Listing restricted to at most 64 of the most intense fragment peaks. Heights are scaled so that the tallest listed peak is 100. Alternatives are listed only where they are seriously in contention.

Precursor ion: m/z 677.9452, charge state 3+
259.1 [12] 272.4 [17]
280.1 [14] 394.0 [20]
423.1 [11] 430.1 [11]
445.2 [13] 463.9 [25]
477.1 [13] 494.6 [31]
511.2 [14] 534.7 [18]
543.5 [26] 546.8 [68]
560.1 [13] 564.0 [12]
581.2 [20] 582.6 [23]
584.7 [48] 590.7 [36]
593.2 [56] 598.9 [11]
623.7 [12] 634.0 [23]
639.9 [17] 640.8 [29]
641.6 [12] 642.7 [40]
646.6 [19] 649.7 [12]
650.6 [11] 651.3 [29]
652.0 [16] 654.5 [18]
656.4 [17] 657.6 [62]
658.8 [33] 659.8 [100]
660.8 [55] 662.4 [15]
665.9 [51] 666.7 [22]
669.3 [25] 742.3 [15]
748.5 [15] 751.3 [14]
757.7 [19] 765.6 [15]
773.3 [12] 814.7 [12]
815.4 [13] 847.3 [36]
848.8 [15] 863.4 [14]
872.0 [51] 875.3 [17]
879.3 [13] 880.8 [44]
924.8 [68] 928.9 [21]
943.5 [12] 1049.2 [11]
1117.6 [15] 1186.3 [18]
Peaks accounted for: 657.6: b12²⁺, 593.2: b11²⁺, 872.0: b16-H2O²⁺, 880.8: b16²⁺, 847.3: y7, 742.3: b6
Best hit: M(ox)AQHEEGEGTVETDDDPR
Match probability: 0.90
Mods: oxidation on M1
Molecular formula: C79H122N24O37S
Calculated monoisotopic mass: 2030.8123 Da
Intensity explained: 17%
Bond coverage: 4 of 17
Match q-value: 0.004
Protein: Uncharacterized protein (KP509_32G021100, A0A8T2QT19)
Organism: Ceratopteris richardii
Residues whose order the peaks leave open: M1-E6, G7-V11, T13-D16, P17-R18

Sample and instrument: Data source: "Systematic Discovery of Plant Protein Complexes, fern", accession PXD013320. The sample comes from Ceratopteris richardii. Sample conditions: run type: fraction series; material: frond extract; extract: native extract, size exclusion chromatography. The protease here was trypsin. Data were collected on Orbitrap Fusion. Fragments were measured at unit resolution, so match them within 0.5 m/z.